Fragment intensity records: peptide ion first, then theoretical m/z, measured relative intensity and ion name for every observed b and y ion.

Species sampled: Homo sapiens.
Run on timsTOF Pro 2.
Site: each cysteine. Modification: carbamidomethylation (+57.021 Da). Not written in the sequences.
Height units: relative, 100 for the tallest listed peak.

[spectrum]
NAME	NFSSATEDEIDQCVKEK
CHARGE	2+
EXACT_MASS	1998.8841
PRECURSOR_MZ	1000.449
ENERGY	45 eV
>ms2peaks
503.319;100(y4)  608.267;53(b6)  663.349;53(y5)  737.310;62(b7)
791.408;42(y6)  852.337;59(b8)  906.435;39(y7)  1019.519;47(y8)
1148.562;49(y9)  1493.679;42(y12)  1564.716;36(y13)  1651.748;31(y14)

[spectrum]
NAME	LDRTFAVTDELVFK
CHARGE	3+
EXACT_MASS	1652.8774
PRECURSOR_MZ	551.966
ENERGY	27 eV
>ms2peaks
393.250;60(y3)  506.334;42(y4)  510.261;52(b9(2+))  633.336;46(b5)
635.340;59(y11(2+))  635.376;30(y5)  704.373;33(b6)  750.403;63(y6)
754.393;45(b13(2+))  803.441;37(b7)  851.451;100(y7)  1148.558;12(b10)

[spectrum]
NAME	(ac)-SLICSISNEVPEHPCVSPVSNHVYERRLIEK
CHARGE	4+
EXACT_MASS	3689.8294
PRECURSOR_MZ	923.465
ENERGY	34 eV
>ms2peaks
243.134;12(b2)  356.218;100(b3)  516.249;42(b4)  603.281;23(b5)
716.365;39(b6)  803.383;18(b14(2+))  803.397;35(b7)  814.526;11(y6)
917.440;10(b8)  1043.547;16(y17(2+))  1046.482;46(b9)  1092.073;18(y18(2+))
1145.551;39(b10)  1160.603;2(y19(2+))  1273.650;20(y21(2+))  1508.705;12(b13)

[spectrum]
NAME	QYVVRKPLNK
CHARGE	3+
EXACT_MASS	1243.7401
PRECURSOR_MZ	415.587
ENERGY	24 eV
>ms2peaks
378.248;71(y6(2+))  427.782;89(y7(2+))  471.293;16(y4)  477.316;59(y8(2+))
549.825;100(b9(2+))  558.848;72(y9(2+))  646.367;87(b5)  854.557;26(y7)

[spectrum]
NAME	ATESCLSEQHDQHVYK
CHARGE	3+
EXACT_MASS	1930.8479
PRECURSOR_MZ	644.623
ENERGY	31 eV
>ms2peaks
310.176;75(y2)  635.794;100(y10(2+))  674.362;69(y5)  772.352;67(y12(2+))
815.868;60(y13(2+))  880.389;90(y14(2+))  930.913;50(y15(2+))

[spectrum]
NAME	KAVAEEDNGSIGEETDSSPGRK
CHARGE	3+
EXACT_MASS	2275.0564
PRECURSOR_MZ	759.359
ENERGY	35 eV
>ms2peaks
316.180;54(y6(2+))  457.288;65(y4)  499.287;31(b5)  501.230;28(b10(2+))
544.320;74(y5)  581.770;100(y11(2+))  586.283;62(b12(2+))  631.352;17(y6)
681.828;54(y13(2+))  710.339;35(y14(2+))  743.357;57(b7)  746.379;11(y7)
767.361;43(y15(2+))  847.427;43(y8)  953.917;48(y18(2+))  989.435;24(y19(2+))
1001.453;65(b10)  1114.537;8(b11)  1645.719;43(b16)

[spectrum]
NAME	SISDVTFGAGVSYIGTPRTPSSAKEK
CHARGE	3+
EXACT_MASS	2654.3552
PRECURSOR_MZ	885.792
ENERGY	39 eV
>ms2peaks
276.155;38(y2)  403.182;75(b4)  475.287;15(y4)  502.251;65(b5)
502.280;41(y9(2+))  550.807;50(y10(2+))  601.330;56(y11(2+))  603.298;69(b6)
629.841;33(y12(2+))  686.383;47(y13(2+))  750.367;29(b7)  767.915;47(y14(2+))
807.388;26(b8)  811.431;9(y15(2+))  860.965;14(y16(2+))  878.425;20(b9)
889.476;66(y17(2+))  924.994;43(y18(2+))  935.447;44(b10)  953.505;100(y19(2+))
1003.553;44(y9)  1027.039;41(y20(2+))  1034.515;24(b11)  1077.563;67(y21(2+))
1100.606;22(y10)  1127.097;36(y22(2+))  1184.611;36(y23(2+))  1228.127;25(y24(2+))
1284.611;9(b13)

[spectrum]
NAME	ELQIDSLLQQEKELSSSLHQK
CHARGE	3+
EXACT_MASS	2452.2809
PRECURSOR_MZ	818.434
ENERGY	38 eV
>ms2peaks
371.193;7(b3)  412.230;24(y3)  484.277;13(b4)  599.304;25(b5)
686.336;19(b6)  699.378;26(y6)  707.370;26(y12(2+))  771.400;81(y13(2+))
786.410;24(y7)  827.942;30(y14(2+))  834.446;3(b14(2+))  877.962;40(b15(2+))
884.484;27(y15(2+))  899.495;29(y8)  928.000;26(y16(2+))  964.994;23(b17(2+))
985.513;35(y17(2+))  1028.537;16(y9)  1040.562;17(b9)  1042.055;100(y18(2+))
1106.084;48(y19(2+))  1285.675;22(y11)

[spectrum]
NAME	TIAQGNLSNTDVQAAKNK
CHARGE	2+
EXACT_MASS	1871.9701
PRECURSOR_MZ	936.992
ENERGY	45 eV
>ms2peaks
215.139;94(b2)  414.235;65(b4)  460.288;46(y4)  471.256;45(b5)
531.325;47(y5)  585.299;58(b6)  659.383;20(y6)  698.383;55(b7)
758.452;100(y7)  785.415;40(b8)  873.479;34(y8)  899.458;41(b9)
974.527;50(y9)  1088.569;22(y10)  1115.533;43(b11)  1175.601;14(y11)
1214.601;13(b12)  1288.686;42(y12)  1342.660;22(b13)  1402.729;6(y13)
1459.750;11(y14)

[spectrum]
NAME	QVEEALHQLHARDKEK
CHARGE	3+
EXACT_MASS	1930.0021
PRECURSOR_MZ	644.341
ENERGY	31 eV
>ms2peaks
404.250;33(y3)  562.812;37(y9(2+))  631.342;77(y10(2+))  687.884;50(y11(2+))
706.873;24(b12(2+))  723.402;52(y12(2+))  746.416;51(y6)  787.924;30(y13(2+))
828.434;64(b14(2+))  852.445;100(y14(2+))  883.474;31(y7)  892.956;61(b15(2+))
901.979;75(y15(2+))  996.559;48(y8)

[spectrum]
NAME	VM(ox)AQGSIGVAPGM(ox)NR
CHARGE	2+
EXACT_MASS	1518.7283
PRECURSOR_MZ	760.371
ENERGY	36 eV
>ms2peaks
503.228;17(b5)  590.260;27(b6)  590.271;21(y5)  760.366;63(b8)
760.377;100(y7)  930.471;15(b10)  930.483;12(y9)  1017.515;19(y10)
1084.546;19(b12)  1231.581;12(b13)

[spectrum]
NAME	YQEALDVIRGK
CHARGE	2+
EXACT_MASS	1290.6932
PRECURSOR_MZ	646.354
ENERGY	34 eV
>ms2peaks
292.129;45(b2)  421.172;62(b3)  473.319;46(y4)  572.388;66(y5)
605.293;84(b5)  687.415;100(y6)  720.320;39(b6)  800.499;57(y7)
871.536;70(y8)  1000.579;51(y9)  1145.595;38(b10)

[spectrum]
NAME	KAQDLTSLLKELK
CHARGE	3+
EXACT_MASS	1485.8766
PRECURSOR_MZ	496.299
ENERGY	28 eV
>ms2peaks
315.713;48(y5(2+))  389.239;42(y3)  415.771;100(y7(2+))  443.225;51(b4)
517.334;23(y4)  522.837;51(y9(2+))  556.309;52(b5)  580.350;5(y10(2+))
614.351;40(b11(2+))  630.419;48(y5)  644.380;67(y11(2+))  657.357;23(b6)
670.893;59(b12(2+))  679.898;53(y12(2+))  743.503;13(y6)  744.389;57(b7)
830.535;57(y7)  857.473;80(b8)  931.582;10(y8)  970.557;45(b9)
1044.666;45(y9)  1159.693;41(y10)